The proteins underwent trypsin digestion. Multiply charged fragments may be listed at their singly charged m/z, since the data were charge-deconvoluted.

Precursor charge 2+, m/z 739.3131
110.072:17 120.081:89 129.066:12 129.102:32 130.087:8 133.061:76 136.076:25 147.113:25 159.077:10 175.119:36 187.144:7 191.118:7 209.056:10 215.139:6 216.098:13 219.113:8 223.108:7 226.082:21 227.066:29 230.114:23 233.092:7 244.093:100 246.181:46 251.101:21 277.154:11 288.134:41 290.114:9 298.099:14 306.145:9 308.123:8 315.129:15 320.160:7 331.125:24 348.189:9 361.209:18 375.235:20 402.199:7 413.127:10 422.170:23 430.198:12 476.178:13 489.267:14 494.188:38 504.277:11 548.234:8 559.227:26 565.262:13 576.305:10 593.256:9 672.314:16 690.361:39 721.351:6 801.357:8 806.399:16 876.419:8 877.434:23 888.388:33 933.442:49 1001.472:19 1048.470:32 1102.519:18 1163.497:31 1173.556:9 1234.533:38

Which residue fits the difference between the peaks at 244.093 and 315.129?
It works out to 71.036, which fits alanine (A) (residue mass 71.037).

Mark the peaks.
y1 175.119; y3 375.235; y4 504.277; y5 690.361; y7 876.419; y8 933.442; y9 1048.470; y10 1163.497; y11 1234.533; b2 244.093; b3 315.129; y7-NH3(2+) 430.198; b2-H2O 226.082; b2-NH3 227.066; b4-NH3 413.127; a2 216.098

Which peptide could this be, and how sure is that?
DQADDGGEWETVR
Conf.: 99%
Next best: -